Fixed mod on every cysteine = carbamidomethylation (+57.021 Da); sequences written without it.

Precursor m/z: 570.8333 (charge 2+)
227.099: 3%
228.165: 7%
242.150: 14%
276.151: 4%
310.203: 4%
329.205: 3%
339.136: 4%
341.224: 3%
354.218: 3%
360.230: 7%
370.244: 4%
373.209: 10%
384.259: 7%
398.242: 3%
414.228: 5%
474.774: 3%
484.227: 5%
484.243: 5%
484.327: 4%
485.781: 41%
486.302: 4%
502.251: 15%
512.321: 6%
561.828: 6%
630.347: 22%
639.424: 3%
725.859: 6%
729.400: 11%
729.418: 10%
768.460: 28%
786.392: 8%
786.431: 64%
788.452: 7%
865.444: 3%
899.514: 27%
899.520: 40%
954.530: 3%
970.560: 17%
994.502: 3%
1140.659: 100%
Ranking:
#1 GLALGVKEPEK	very high
Modifications: none
Formula: C51H89N13O16
Precursor error: -2.6 ppm
Intensity explained: 73%
Backbone bonds with an ion: 8 of 10
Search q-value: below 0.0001
From protein: PilF-related tetratricopeptide repeat protein (CCNA_02111, A0A0H3C9T5)
Species: Caulobacter vibrioides
Observed mass: 1139.652 Da
Order not shown by the fragments: G1-L2, E10-K11
Assigned peaks:
ion	m/z
y2	276.151
y3	373.209
y4	502.251
y5	630.347
y6	729.418
y7	786.431
y8	899.520
y9	970.560
y9(2+)	485.781
b3	242.150
b7	639.424
b8	768.460
y4-H2O	484.243
p-H2O(2+)	561.828
p	1140.659

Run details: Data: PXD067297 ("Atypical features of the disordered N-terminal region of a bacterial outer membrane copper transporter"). The sample derives from Caulobacter vibrioides NA1000. The sample: strain: NA1000; medium: PYE. Peptides were produced with trypsin as the protease. Instrument used: timsTOF Pro.